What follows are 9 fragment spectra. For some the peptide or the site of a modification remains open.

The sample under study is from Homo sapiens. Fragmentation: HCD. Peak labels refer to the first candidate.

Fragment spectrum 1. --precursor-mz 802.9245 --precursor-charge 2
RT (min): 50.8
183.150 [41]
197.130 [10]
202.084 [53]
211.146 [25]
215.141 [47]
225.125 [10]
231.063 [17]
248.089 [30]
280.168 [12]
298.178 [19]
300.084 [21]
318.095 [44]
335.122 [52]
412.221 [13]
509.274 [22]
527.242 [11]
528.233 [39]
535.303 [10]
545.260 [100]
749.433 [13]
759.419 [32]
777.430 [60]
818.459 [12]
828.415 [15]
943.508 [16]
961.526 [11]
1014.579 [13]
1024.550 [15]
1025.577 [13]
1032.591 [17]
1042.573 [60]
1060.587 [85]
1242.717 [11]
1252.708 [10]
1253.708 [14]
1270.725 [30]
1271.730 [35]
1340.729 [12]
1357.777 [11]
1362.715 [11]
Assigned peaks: 248.09 y2; 335.12 y3; 545.26 y5; 828.42 y8; 1362.72 y13; 777.43 b7; 961.53 b9; 1060.59 b10; 1270.73 b12; 231.06 y2-NH3; 318.10 y3-NH3; 528.23 y5-NH3; 225.13 b2-H2O; 509.27 b5-H2O; 759.42 b7-H2O; 943.51 b9-H2O; 1042.57 b10-H2O; 1252.71 b12-H2O; 1253.71 b12-NH3; 1340.73 b13-NH3; 215.14 a2; 749.43 a7; 1032.59 a10; 183.15 int. PI-CO; 197.13 int. VP; 202.08 int. SN; 211.15 int. PI; 280.17 int. PIS-H2O; 298.18 int. PIS; 412.22 int. PISN; 1271.73 b12 isotope
Potential peptides:
#1 EIGNLLHPSVPISND [90%]
Calculated monoisotopic mass: 1603.8206 Da | Cleavages seen: 6 of 14 | Protein's organism: Homo sapiens | Neutral mass: 1603.834 Da

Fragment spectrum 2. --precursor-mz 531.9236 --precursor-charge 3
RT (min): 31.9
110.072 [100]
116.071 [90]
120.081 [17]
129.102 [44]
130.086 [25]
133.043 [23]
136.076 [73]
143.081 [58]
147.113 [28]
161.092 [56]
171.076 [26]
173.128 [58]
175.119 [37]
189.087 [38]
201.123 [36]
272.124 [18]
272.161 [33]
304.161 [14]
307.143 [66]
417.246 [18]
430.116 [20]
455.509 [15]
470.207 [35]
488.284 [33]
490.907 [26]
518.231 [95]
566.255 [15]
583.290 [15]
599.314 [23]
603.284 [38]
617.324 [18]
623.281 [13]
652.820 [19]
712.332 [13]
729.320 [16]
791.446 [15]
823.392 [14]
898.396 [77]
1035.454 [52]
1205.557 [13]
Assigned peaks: 147.11 y1; 307.14 y2; 470.21 y3; 583.29 y4; 712.33 y5; 898.40 y7; 1035.45 y8; 518.23 y8^2+; 1205.56 y10; 603.28 y10^2+; 652.82 y11^2+; 189.09 b2; 129.10 y1-H2O; 130.09 y1-NH3; 171.08 b2-H2O; 272.12 b3-H2O; 161.09 a2; 173.13 int. TV-CO; 201.12 int. TV; 272.16 int. TVA; 110.07 immonium H; 133.04 immonium C(cam); 136.08 immonium Y
Potential peptides:
#1 STTVAVHGEEIYC(cam)K [99%]
Calculated monoisotopic mass: 1592.7505 Da | Cleavages seen: 10 of 13 | Protein's organism: Homo sapiens | Neutral mass: 1592.749 Da

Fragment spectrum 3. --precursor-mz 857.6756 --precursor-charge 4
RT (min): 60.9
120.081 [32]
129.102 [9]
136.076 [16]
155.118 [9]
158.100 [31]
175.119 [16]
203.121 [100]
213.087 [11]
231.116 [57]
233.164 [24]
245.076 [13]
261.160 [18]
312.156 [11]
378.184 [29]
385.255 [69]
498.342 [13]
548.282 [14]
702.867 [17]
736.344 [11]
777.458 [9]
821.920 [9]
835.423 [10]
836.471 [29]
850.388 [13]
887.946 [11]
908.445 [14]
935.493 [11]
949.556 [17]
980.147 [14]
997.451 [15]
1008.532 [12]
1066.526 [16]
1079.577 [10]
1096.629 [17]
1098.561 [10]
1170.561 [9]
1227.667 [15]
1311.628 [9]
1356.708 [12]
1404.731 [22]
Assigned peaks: 175.12 y1; 385.26 y3; 498.34 y4; 836.47 y7; 949.56 y8; 1096.63 y9; 1227.67 y10; 1356.71 y11; 821.92 y14^2+; 548.28 y14^3+; 908.45 y24^3+; 1066.53 y28^3+; 231.12 b2; 378.18 b3; 203.12 a2; 213.09 int. DP; 233.16 int. FI-CO; 261.16 int. FI; 312.16 int. VDP; 120.08 immonium F
Potential peptides:
#1 MVFIVDPAHETTAELMNTAEMFLSNHIPLR [90%]
Calculated monoisotopic mass: 3426.6774 Da | Cleavages seen: 12 of 29 | Protein's organism: Homo sapiens | Neutral mass: 3426.673 Da

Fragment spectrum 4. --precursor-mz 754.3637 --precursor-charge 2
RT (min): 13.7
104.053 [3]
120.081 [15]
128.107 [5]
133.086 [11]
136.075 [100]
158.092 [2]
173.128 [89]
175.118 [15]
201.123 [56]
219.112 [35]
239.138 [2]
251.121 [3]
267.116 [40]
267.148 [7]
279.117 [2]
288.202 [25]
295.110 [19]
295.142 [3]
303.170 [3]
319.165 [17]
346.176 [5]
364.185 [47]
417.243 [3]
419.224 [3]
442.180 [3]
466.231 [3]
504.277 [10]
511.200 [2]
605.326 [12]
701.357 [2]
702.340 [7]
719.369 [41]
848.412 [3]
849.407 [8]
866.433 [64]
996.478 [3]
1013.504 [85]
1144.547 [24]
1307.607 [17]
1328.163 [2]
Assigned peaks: 175.12 y1; 288.20 y2; 417.24 y3; 504.28 y4; 605.33 y5; 719.37 y6; 866.43 y7; 1013.50 y8; 1144.55 y9; 1307.61 y10; 201.12 b2; 364.19 b3; 158.09 y1-NH3; 701.36 y6-H2O; 702.34 y6-NH3; 849.41 y7-NH3; 996.48 y8-NH3; 346.18 b3-H2O; 173.13 a2; 251.12 int. MF-CO; 267.12 int. YM-CO; 267.15 int. FF-CO; 279.12 int. MF; 295.11 int. YM; 295.14 int. FF; 442.18 int. YMF; 104.05 immonium M; 120.08 immonium F; 136.08 immonium Y
Potential peptides:
#1 SIYMFFNTSELR [99%]
Calculated monoisotopic mass: 1506.7177 Da | Cleavages seen: 10 of 11 | Protein's organism: Homo sapiens | Neutral mass: 1506.713 Da

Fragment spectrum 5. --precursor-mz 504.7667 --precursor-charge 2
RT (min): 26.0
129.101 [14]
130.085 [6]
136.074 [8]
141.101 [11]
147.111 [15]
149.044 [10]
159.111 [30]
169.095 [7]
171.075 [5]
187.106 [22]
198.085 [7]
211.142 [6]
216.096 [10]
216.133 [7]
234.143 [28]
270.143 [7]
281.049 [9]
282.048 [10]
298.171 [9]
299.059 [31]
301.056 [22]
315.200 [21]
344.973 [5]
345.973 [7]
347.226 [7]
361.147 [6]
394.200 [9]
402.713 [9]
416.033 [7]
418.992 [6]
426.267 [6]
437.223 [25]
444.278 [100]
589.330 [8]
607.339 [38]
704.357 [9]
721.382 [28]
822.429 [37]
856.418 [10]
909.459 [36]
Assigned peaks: 147.11 y1; 234.14 y2; 347.23 y3; 444.28 y4; 607.34 y5; 721.38 y6; 822.43 y7; 909.46 y8; 187.11 b2; 129.10 y1-H2O; 130.09 y1-NH3; 216.13 y2-H2O; 426.27 y4-H2O; 589.33 y5-H2O; 704.36 y6-NH3; 402.71 y7-H2O^2+; 169.10 b2-H2O; 270.14 b3-H2O; 159.11 a2; 198.09 int. TN-H2O; 211.14 int. PL; 216.10 int. TN; 298.17 int. PLS; 136.07 immonium Y
Potential peptides:
#1 VSTNYPLSK [99%]
Calculated monoisotopic mass: 1007.5288 Da | Cleavages seen: 8 of 8 | Protein's organism: Homo sapiens | Neutral mass: 1007.519 Da

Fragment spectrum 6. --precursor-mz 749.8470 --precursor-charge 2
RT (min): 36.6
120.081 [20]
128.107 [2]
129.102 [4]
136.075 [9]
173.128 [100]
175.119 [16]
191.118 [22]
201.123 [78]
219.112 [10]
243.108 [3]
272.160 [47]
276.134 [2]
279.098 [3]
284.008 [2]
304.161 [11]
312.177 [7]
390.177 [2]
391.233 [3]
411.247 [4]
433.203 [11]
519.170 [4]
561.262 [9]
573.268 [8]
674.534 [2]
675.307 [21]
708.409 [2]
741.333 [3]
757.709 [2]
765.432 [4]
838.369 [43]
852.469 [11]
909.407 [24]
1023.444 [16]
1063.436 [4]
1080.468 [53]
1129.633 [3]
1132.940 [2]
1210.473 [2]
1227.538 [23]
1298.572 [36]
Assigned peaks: 175.12 y1; 304.16 y2; 433.20 y3; 561.26 y4; 675.31 y5; 838.37 y6; 909.41 y7; 1023.44 y8; 1080.47 y9; 1227.54 y10; 1298.57 y11; 201.12 b2; 272.16 b3; 1063.44 y9-NH3; 573.27 b6-NH3; 173.13 a2; 741.33 precursor-NH3^2+; 191.12 int. AF-CO; 219.11 int. AF; 243.11 int. NQ; 276.13 int. AFG; 390.18 int. AFGN; 120.08 immonium F; 136.08 immonium Y
Potential peptides:
#1 TVAFGNAYNQEER [99%]
Calculated monoisotopic mass: 1497.6848 Da | Cleavages seen: 11 of 12 | Protein's organism: Homo sapiens | Neutral mass: 1497.679 Da

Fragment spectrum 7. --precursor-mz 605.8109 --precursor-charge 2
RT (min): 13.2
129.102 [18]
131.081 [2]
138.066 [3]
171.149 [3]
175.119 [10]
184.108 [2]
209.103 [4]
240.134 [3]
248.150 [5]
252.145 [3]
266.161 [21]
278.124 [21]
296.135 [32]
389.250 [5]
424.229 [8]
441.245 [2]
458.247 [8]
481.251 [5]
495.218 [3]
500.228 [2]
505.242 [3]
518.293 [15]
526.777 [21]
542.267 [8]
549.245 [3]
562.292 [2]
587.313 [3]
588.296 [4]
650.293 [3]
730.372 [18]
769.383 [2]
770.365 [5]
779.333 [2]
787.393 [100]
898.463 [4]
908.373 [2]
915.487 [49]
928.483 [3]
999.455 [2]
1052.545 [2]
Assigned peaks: 175.12 y1; 389.25 y3; 518.29 y4; 730.37 y6; 787.39 y7; 915.49 y8; 458.25 y8^2+; 1052.55 y9; 526.78 y9^2+; 562.29 y10^2+; 296.14 b3; 424.23 b4; 481.25 b5; 769.38 y7-H2O; 770.37 y7-NH3; 898.46 y8-NH3; 278.12 b3-H2O; 131.08 a2; 209.10 int. AH; 266.16 int. HK
Potential peptides:
#1 SAHKGPDETLR [99%]
Calculated monoisotopic mass: 1209.6102 Da | Cleavages seen: 8 of 10 | Protein's organism: Homo sapiens | Neutral mass: 1209.607 Da

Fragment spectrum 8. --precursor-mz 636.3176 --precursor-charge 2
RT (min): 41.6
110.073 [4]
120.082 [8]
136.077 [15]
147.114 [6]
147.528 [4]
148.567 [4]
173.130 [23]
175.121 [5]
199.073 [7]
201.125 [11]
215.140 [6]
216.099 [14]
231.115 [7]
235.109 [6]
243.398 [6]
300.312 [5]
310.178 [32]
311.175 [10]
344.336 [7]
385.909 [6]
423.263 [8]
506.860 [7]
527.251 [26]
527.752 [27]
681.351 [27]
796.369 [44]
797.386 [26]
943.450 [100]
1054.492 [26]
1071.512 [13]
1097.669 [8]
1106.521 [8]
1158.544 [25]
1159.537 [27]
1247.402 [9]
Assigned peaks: 147.11 y1; 310.18 y2; 423.26 y3; 681.35 y5; 796.37 y6; 943.45 y7; 1071.51 y8; 1158.54 y9; 201.13 b2; 1054.49 y8-NH3; 527.25 y8-H2O^2+; 527.75 y8-NH3^2+; 311.18 b3-H2O; 173.13 a2; 216.10 int. SQ; 120.08 immonium F; 136.08 immonium Y
Potential peptides:
#1 LSQFDEELYK [99%]
Calculated monoisotopic mass: 1270.6081 Da | Cleavages seen: 8 of 9 | Protein's organism: Homo sapiens | Neutral mass: 1270.621 Da

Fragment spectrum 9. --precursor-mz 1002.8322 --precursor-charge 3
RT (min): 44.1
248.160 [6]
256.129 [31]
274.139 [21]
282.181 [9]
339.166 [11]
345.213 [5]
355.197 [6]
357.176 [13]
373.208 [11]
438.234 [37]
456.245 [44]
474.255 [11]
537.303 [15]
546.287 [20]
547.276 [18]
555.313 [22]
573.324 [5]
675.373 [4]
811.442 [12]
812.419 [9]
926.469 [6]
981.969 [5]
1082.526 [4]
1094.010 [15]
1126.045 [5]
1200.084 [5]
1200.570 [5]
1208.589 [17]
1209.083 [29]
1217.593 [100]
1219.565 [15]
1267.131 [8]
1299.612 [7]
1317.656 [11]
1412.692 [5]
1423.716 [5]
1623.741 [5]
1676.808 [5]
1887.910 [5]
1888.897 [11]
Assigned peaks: 248.16 y2; 547.28 y5; 675.37 y6; 812.42 y7; 926.47 y8; 1299.61 y11; 1412.69 y12; 1676.81 y14; 981.97 y17^2+; 1217.59 y22^2+; 1267.13 y23^2+; 1317.66 y24^2+; 274.14 b3; 373.21 b4; 474.26 b5; 573.32 b6; 1887.91 y16-H2O; 1888.90 y16-NH3; 1208.59 y22-H2O^2+; 1209.08 y22-NH3^2+; 256.13 b3-H2O; 355.20 b4-H2O; 456.25 b5-H2O; 555.31 b6-H2O; 345.21 a4
Potential peptides:
#1 SSVVTVPSSSLGTQTYIC(cam)NVNHKPSN(deam)TK [45%]
#2 SSVVTVPSSSLGTQTYIC(cam)NVN(deam)HKPSNTK [40%]
The doubt is over which residue is modified.
Neutral mass: 3005.475 Da